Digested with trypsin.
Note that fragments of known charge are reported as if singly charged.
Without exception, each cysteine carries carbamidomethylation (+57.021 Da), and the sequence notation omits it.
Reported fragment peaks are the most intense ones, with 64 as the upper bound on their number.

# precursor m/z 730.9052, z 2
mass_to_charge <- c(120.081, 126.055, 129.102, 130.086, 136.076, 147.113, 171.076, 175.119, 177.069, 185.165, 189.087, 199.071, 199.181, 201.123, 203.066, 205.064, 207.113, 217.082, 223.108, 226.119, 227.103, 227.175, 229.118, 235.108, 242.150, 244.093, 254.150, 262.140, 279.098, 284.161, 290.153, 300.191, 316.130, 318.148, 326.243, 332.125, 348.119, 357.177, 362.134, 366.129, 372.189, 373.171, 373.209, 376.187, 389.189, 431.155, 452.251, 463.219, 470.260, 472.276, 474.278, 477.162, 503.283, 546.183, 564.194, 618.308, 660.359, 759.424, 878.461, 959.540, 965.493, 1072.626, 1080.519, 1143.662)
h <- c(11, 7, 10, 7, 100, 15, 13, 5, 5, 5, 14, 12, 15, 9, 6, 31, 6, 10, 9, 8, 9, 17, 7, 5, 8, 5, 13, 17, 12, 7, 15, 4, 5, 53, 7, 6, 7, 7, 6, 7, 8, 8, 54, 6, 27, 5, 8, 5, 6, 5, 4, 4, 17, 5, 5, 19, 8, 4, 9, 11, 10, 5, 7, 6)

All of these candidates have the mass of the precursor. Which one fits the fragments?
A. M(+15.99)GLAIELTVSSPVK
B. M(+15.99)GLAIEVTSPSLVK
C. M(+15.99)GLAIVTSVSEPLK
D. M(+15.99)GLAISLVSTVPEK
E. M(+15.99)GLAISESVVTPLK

Selected: D, M(+15.99)GLAISLVSTVPEK. b and y ions matched to peaks: 7 for A, 7 for B, 8 for C, 11 for D and 7 for E.

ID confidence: confident
Matched peaks: 129.102: y1-H2O, 130.086: y1-NH3, 147.113: y1, 177.069: a2, 205.064: b2, 242.150: internal GLA, 254.150: b3-CH4SO, 290.153: a3, 300.191: internal SLV, 318.148: b3, 373.209: y3, 389.189: b4, 472.276: y4, 660.359: y6, 759.424: y7, 959.540: y9, 1072.626: y10, 1143.662: y11